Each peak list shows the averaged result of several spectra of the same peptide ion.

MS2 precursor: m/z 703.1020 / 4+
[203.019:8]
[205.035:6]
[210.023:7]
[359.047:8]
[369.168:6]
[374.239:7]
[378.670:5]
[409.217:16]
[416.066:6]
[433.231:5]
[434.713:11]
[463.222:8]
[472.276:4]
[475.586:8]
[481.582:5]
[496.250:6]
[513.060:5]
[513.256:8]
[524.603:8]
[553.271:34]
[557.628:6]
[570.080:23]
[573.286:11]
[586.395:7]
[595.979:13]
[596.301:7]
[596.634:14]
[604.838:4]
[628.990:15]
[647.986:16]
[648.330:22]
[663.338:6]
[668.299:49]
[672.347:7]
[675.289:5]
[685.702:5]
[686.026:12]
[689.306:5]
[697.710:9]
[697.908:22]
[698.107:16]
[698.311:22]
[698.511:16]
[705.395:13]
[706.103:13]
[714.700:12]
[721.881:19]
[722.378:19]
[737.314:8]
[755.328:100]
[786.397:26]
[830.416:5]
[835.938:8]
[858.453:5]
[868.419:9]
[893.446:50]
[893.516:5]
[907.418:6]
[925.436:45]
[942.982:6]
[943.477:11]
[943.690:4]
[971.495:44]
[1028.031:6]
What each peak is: 755.33 [y7], 893.45 [b16^2], 668.30 [y6], 925.44 [y9], 971.50 [b18^2], 553.27 [y5], 786.40 [b14^2], 648.33 [b18^3 13C], 722.38 [b13^2 13C], 721.88 [b13^2], 647.99 [b18^3], 409.22 [y3], 628.99 [b17^3], 595.98 [b16^3], 686.03 [b19^3 13C], 714.70 [b20^3], 573.29 [b10^2], 943.48 [b17^2 13C], 434.71 [y8^2], 868.42 [y8], 835.94 [b15^2], 463.22 [y9^2], 737.31 [y7-H2O], 524.60 [b14^3], 672.35 [b12^2], 663.34 [b12-H2O^2], 1028.03 [b19^2], 942.98 [b17^2], 557.63 [b15^3], 907.42 [y9-H2O], 496.25 [y4], 369.17 [y7-H2O^2], 685.70 [b19^3], 481.58 [b13^3]
Best match: ARQIFDSRGNPTVEVDVGLSDGSYAR
Probability correct: 99%
Not ruled out: none
Calculated monoisotopic mass: 2808.3791 Da
Matched intensity: 70%
Protein's organism: Zea mays

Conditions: The biological material was derived from Zea mays. These are CID spectra.